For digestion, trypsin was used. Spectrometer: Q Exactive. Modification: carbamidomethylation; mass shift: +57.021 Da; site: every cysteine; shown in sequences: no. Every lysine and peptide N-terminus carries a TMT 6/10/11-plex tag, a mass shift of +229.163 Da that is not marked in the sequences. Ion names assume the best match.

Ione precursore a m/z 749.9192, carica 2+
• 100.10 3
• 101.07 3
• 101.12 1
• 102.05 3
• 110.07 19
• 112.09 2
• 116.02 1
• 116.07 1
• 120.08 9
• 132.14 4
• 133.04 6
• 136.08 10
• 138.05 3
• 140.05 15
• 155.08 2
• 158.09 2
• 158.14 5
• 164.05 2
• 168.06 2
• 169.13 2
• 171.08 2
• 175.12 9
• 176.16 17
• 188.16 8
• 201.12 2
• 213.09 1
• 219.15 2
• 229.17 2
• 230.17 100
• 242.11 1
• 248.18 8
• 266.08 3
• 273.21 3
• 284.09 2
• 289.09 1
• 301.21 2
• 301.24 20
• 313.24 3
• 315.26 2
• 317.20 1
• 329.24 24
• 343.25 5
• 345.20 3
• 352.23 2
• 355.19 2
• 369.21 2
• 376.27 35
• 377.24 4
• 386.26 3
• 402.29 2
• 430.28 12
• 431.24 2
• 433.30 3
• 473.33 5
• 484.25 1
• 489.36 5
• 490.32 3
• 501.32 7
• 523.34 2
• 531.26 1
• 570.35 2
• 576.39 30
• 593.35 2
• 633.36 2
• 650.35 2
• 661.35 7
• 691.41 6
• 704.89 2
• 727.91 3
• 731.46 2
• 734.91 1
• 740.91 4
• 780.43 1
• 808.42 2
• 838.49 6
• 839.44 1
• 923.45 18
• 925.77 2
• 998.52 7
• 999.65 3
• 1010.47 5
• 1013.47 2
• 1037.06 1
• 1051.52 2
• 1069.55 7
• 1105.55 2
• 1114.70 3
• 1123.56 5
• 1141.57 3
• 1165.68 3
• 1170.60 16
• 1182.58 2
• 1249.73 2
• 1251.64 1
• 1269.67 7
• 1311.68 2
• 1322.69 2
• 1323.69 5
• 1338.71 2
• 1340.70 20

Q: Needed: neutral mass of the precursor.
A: Neutral mass = 2 × (m/z − 1.00728) = 1497.824 Da.

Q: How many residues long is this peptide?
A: The peptide has 9 residues.

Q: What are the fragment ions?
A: 376.27 is y1 +K, 489.36 is y2 +L, 576.39 is y3 +S, 691.41 is y4 +D, 838.49 is y5 +F, 998.52 is y6 +C, 1069.55 is y7 +A, 1170.60 is y8 +T, 329.24 is b1 +V, 430.28 is b2 +T, 501.32 is b3 +A, 661.35 is b4 +C, 808.42 is b5 +F, 923.45 is b6 +D, 1010.47 is b7 +S, 1123.56 is b8 +L, 1105.55 is b8-H2O, 301.24 is a1, 402.29 is a2, 473.33 is a3, 633.36 is a4, 740.91 is prec-H2O²⁺, 120.08 is Imm-F, 133.04 is Imm-C(cam), 230.17 is intact tag

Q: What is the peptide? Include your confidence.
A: VTACFDSLK (confident)